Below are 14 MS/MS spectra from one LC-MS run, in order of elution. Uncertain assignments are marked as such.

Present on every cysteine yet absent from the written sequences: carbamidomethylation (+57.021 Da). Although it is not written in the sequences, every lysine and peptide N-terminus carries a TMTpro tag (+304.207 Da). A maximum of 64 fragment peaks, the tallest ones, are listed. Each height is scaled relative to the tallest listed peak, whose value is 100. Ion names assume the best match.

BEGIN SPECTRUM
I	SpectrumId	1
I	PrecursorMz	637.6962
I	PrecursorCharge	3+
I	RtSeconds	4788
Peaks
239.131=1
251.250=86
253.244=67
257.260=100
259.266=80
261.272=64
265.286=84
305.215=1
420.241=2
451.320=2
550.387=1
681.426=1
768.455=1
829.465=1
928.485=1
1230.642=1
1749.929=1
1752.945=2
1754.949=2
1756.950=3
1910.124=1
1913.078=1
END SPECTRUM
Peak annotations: y1 +K (451.320), y2 +V (550.387), y3 +M (681.426), y4 +S (768.455), y5 +C (928.485), b1 +D (420.241), b5 (1230.642), cleaved tag (305.215)
Potential peptides:
  DKMCSMVK	90%
Error: +3.1 ppm
Explained intensity: 2%
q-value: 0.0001

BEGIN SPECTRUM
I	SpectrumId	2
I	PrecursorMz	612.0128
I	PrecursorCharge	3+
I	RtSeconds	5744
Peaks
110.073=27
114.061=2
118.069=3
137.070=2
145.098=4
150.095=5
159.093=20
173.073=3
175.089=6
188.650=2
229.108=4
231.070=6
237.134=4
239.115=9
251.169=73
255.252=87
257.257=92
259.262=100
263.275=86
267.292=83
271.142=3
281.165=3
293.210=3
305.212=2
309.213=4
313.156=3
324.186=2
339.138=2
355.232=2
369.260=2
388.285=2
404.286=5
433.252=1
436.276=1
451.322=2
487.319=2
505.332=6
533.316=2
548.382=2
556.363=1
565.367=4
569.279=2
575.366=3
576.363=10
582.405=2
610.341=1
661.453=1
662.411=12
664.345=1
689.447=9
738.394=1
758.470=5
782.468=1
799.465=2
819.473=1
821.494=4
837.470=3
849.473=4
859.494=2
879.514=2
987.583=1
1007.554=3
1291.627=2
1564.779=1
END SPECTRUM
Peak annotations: y1 +K (451.322), y2 +N (565.367), y3 +P (662.411), y4 +H (799.465), b1 +V (404.286), b2 +T (505.332), b3 +A (576.363), b4 +L (689.447), b5 +C (849.473), b2-H2O (487.319), a3 (548.382), a4 (661.453), H immonium (110.073), W immonium (159.093), cleaved tag (305.212)
Potential peptides:
  VTALCWHPNK	90%
Error: -2.8 ppm
Explained intensity: 15%
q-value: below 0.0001

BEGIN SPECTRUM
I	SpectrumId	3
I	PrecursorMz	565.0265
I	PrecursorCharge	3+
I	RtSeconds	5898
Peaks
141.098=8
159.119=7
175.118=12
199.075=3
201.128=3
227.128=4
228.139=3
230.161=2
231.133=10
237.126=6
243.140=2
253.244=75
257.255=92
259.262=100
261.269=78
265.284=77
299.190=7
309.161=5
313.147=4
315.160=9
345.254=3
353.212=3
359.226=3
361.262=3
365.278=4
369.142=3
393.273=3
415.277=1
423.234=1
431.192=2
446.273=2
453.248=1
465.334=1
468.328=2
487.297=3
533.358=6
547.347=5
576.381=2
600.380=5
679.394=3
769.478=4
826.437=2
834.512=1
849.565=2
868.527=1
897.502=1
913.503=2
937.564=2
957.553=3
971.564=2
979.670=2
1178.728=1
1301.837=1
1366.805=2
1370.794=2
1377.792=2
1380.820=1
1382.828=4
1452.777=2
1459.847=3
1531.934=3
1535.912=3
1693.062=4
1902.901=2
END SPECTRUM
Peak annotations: y1 +R (175.118), y4 +LQA (487.297), y5 +I (600.380), b4 2+ (547.347), y7-NH3 (826.437), b6-H2O (1301.837), p (1693.062)
Potential peptides:
  KLNEILQAR	90%
Error: +2.0 ppm
Explained intensity: 5%
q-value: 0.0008

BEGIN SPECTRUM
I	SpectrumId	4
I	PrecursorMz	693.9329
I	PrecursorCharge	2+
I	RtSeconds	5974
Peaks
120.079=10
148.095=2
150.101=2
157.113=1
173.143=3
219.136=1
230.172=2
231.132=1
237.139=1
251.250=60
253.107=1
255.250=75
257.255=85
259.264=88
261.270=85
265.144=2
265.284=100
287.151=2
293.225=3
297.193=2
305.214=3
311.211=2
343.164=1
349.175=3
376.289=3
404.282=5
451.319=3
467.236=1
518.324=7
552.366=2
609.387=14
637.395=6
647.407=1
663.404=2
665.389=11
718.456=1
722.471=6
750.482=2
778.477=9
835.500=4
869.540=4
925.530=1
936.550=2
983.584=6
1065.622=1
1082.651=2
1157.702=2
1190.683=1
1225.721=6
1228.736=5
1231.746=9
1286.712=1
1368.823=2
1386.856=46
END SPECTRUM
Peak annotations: y1 +K (451.319), y2 +T (552.366), y3 +G (609.387), y4 +I (722.471), y5 +F (869.540), y6 +N (983.584), b1 +V (404.282), b2 +N (518.324), b3 +F (665.389), b4 +I (778.477), b5 +G (835.500), b6 +T (936.550), a1 (376.289), a3 (637.395), a4 (750.482), p (1386.856), F immonium (120.079), cleaved tag (305.214)
Potential peptides:
  VNFIGTK	90%
Error: -1.1 ppm
Explained intensity: 20%
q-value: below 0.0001

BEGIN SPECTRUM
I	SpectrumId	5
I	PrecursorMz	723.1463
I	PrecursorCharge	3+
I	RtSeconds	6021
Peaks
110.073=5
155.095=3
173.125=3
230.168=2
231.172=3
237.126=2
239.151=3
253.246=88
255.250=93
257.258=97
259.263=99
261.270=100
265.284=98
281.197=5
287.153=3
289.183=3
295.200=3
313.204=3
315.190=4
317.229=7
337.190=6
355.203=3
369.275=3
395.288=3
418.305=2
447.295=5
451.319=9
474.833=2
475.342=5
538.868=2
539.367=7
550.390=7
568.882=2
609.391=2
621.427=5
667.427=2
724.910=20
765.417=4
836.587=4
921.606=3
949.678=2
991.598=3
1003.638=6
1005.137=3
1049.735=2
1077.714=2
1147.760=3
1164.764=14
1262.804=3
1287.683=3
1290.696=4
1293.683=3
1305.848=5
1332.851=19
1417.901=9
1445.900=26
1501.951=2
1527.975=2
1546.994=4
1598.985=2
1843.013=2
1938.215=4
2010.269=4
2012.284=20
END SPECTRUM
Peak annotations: y1 +K (451.319), y2 +V (550.390), y3 +A (621.427), y7 (1003.638), b2 +KV (836.587), b3 +L (949.678), b3 2+ (475.342), b4 +Q (1077.714), b4 2+ (539.367), b5 +S (1164.764), b7 +PA (1332.851), b9 +IT (1546.994), a4 (1049.735)
Potential peptides:
  KVLQSPAITAVK	90%
Error: +11.5 ppm
Explained intensity: 10%
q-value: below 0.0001
From protein: Polyribonucleotide nucleotidyltransferase 1, mitochondrial (Pnpt1, A0A8C2LVM9)
Protein positions: 756-767

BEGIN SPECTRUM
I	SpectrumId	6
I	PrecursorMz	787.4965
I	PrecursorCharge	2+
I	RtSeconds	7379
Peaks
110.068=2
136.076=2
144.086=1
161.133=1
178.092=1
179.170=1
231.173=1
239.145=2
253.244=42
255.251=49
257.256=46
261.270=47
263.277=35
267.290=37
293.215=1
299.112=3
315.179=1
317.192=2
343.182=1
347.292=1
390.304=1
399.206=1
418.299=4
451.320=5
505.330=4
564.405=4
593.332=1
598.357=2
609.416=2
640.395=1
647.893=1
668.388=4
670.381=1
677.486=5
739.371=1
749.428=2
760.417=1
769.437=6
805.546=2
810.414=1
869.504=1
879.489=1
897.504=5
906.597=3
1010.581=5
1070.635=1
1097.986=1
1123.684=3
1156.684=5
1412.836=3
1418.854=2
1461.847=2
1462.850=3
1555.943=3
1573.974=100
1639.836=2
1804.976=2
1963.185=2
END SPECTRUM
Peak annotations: y1 +K (451.320), y2 +L (564.405), y3 +L (677.486), y4 +Q (805.546), y5 +T (906.597), y7 +SY (1156.684), b1 +L (418.299), b2 +S (505.330), b3 +Y (668.388), b4 +T (769.437), b5 +Q (897.504), b6 +L (1010.581), b7 +L (1123.684), b5-H2O (879.489), a1 (390.304), a3 (640.395), a5 (869.504), p (1573.974), Y immonium (136.076)
Potential peptides:
  LSYTQLLK	90%
Error: +3.1 ppm
Explained intensity: 34%
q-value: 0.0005

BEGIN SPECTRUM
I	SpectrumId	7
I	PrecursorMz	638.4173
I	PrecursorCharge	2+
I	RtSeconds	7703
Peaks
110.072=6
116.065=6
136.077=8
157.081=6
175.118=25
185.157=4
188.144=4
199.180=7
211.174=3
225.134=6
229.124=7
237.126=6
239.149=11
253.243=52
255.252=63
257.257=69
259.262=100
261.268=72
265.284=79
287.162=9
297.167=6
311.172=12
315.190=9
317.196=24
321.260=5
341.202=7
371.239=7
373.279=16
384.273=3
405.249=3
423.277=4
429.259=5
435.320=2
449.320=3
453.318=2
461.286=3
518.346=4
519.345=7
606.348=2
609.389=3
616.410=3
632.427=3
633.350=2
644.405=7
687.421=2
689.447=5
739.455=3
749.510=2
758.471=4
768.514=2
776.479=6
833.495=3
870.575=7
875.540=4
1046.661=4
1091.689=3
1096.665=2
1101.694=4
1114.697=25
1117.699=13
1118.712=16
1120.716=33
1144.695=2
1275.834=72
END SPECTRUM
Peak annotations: y1 +R (175.118), y6 (644.405), y8 +LI (870.575), b2 +TL (519.345), b3 +I (632.427), b4 +G (689.447), b5 +S (776.479), b6 +V (875.540), b5-H2O (758.471)
Potential peptides:
  TLIGSVLLR	90%
Error: -3.6 ppm
Explained intensity: 8%
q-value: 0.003
From protein: AP-3 complex subunit beta (Ap3b1, G3H316)
Protein positions: 1074-1082

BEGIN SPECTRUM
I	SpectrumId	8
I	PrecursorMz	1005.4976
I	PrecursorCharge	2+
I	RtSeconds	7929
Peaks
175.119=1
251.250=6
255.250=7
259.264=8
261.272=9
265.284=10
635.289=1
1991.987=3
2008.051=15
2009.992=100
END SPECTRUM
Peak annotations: y1 +R (175.119), y6 (635.289), p (2009.992)
Potential peptides:
  SSSLSFTVFDMSGQGR	60%

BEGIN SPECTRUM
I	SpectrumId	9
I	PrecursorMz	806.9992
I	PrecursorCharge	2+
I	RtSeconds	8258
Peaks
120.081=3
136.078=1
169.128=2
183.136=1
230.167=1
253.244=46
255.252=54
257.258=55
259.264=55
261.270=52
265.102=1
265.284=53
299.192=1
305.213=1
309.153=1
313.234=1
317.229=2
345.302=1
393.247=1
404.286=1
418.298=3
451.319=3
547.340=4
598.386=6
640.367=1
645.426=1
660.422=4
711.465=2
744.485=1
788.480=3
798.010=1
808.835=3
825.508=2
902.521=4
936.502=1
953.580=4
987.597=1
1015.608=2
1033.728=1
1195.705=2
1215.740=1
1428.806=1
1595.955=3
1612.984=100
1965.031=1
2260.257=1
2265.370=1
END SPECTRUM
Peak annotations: y1 +K (451.319), y2 +F (598.386), y3 +I (711.465), y4 +N (825.508), y5 +Q (953.580), y7 +EI (1195.705), b1 +I (418.298), b2 +E (547.340), b3 +I (660.422), b4 +Q (788.480), b5 +N (902.521), b6 +I (1015.608), p (1612.984), F immonium (120.081), cleaved tag (305.213)
Potential peptides:
  IEIQNIFK	90%
Error: -0.4 ppm
Explained intensity: 29%
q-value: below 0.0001
From protein: BAG family molecular chaperone regulator 5 (Bag5, A0A9J7G020)
Protein positions: 105-112

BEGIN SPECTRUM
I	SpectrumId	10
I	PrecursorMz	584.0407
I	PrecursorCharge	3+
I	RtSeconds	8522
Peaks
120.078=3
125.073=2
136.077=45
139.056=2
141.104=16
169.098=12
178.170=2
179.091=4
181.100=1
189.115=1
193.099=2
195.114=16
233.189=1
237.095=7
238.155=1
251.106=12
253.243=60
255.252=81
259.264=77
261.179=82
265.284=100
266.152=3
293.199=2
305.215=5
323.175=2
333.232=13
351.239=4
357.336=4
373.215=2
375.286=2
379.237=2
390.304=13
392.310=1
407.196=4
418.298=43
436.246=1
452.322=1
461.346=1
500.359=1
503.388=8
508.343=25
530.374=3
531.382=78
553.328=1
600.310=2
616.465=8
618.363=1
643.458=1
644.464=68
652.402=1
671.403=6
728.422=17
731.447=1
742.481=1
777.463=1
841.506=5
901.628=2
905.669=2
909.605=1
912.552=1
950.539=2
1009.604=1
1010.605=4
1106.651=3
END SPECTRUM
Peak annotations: y2 +GK (508.343), y3 +Y (671.403), y4 +G (728.422), y5 +L (841.506), y6 +A (912.552), y7 +P (1009.604), y8 +P (1106.651), b1 +L (418.298), b2 +I (531.382), b3 +I (644.464), b6 +PPA (909.605), a1 (390.304), a2 (503.388), a3 (616.465), int(PPA) (266.152), Y immonium (136.077), cleaved tag (305.215)
Potential peptides:
  LIIPPALGYGK	99%
Error: -2.7 ppm
Explained intensity: 38%
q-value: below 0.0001
From protein: peptidylprolyl isomerase (Fkbp14, A0A9J7KCM6)
Protein positions: 130-140

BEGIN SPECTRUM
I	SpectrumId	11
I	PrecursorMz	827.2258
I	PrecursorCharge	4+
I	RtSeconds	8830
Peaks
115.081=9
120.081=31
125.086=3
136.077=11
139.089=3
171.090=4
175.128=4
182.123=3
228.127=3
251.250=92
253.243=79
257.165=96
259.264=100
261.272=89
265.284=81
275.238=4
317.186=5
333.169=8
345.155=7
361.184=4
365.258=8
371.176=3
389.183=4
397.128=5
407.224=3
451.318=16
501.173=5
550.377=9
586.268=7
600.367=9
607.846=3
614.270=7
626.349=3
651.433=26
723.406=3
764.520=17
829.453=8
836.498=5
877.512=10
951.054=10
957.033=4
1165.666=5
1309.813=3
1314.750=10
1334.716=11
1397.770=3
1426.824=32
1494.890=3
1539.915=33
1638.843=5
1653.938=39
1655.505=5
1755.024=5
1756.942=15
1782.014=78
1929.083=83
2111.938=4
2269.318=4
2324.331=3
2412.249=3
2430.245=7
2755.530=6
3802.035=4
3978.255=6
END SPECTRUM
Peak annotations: y1 +K (451.318), y3 +TV (651.433), y4 +L (764.520), b8 2+ (607.846), b10 +VL (1426.824), b11 +L (1539.915), b12 +N (1653.938), b13 +Q (1782.014), b14 +F (1929.083), b18-NH3 (2412.249), int(PCEN) (501.173), F immonium (120.081)
Potential peptides:
  ALSQERPQVLLNQFPCENLLTVK	90%
Error: +8.4 ppm
Explained intensity: 31%
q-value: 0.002
From protein: Tubulin tyrosine ligase-like family, member 12 (Ttll12, G3HXU0)
Protein positions: 357-379

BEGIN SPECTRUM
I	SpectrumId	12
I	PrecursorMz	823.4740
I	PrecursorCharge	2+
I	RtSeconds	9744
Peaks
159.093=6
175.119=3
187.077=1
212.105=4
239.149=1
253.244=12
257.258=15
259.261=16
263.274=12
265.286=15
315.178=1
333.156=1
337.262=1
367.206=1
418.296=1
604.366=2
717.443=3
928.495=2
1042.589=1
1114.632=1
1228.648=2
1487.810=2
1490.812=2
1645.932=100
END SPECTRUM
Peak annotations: y1 +R (175.119), y8 (1042.589), y10 +GE (1228.648), b1 +L (418.296), b3 +GE (604.366), b4 +L (717.443), b7 +PNW (1114.632), p (1645.932), W immonium (159.093)
Potential peptides:
  LGELPNWILMR	90%
Error: -0.7 ppm
Explained intensity: 58%
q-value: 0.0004

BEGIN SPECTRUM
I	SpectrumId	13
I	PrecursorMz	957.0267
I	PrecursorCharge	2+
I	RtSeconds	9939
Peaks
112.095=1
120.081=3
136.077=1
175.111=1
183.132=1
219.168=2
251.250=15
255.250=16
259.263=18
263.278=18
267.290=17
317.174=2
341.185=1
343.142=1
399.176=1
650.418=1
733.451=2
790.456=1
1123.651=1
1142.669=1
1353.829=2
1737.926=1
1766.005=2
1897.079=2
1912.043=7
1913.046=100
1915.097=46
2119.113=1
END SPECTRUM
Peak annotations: p (1913.046), Y immonium (136.077)
Potential peptides:
  YDTLAQMLTLGNIR	60%

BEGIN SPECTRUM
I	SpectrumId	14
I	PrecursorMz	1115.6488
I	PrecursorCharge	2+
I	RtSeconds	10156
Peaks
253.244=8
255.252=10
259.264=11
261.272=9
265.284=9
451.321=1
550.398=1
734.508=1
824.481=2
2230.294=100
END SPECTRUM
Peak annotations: y1 +K (451.321), y2 +V (550.398), y4 +AI (734.508), b5 (824.481), p (2230.294)
Potential peptides:
  TGLFTPDLAFEAIVK	90%
Error: -3.4 ppm
Explained intensity: 69%
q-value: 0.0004

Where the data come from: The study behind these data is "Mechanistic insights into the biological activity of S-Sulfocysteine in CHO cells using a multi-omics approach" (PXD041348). The sample was sourced from Cricetulus griseus. The study examines how S-sulfocysteine, a cysteine derivative used in feeds, is taken up and metabolized by antibody-producing CHO-K1 GS cells during a fed-batch process. Cells fed cysteine or S-sulfocysteine were sampled over culture days for metabolomics and TMT-based proteomics. These runs are high-pH fractions of one TMT-multiplexed day-10 proteome sample. Recorded for this sample: run type: fraction series; strain: CHO-K1 GS; material: cells; extract: tryptic peptides, high pH reversed-phase fraction; fraction: fraction 4. The digestion used trypsin. Measured on timsTOF Pro.